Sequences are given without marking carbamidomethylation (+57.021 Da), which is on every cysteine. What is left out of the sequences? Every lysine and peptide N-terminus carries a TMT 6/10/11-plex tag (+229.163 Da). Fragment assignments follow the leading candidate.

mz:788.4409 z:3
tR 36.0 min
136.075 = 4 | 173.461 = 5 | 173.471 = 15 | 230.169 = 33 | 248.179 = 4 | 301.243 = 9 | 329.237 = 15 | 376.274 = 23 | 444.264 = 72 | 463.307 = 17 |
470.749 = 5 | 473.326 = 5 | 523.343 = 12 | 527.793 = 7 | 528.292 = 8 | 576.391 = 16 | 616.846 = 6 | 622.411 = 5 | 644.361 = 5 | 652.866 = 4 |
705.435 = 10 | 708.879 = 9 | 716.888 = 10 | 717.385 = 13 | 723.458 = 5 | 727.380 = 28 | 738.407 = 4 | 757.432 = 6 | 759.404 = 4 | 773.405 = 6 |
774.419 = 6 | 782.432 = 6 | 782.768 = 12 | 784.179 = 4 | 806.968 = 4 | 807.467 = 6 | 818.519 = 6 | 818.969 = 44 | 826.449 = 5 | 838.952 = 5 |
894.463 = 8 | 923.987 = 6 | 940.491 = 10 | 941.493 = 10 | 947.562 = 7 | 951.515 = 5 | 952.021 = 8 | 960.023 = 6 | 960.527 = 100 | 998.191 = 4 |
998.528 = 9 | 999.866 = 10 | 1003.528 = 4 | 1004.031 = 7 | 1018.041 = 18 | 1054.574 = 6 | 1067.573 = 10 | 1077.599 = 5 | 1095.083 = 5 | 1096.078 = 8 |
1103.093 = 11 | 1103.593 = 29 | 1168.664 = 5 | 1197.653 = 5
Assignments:
| m/z | ion |
|---|---|
| 376.27 | y1 |
| 463.31 | y2 |
| 576.39 | y3 |
| 705.44 | y4 |
| 818.52 | y5 |
| 947.56 | y6 |
| 1197.65 | y8 |
| 818.97 | y12^2 |
| 960.53 | y15^2 |
| 1018.04 | y16^2 |
| 329.24 | b1 |
| 444.26 | b2 |
| 727.38 | b5 |
| 826.45 | b6 |
| 940.49 | b7 |
| 951.52 | y15-H2O^2 |
| 952.02 | y15-NH3^2 |
| 301.24 | a1 |
| 782.43 | p-H2O^3 |
| 782.77 | p-NH3^3 |
| 230.17 | cleaved tag |
| 941.49 | b7 M+1 |
Likeliest peptide: VDPADVNLLVEELELSK, carrying a sodium ion in place of a proton (+21.982 Da) at an undetermined site
Match confidence: strong, 90%
Next best: none close
Precursor neutral mass: 2362.301 Da

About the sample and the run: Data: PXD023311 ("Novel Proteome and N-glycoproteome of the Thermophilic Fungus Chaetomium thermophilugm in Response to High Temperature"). The sample was taken from Thermochaetoides thermophila. The sample: strain: CGMCC 3.17990; material: mycelium; medium: CCM medium; time: 3 days growth; temperature: 30, 50 and 55 °C mixed in one TMT set; fraction: 12. Peptides were generated by digestion with trypsin. Instrument and fragmentation method: Q Exactive Plus, HCD.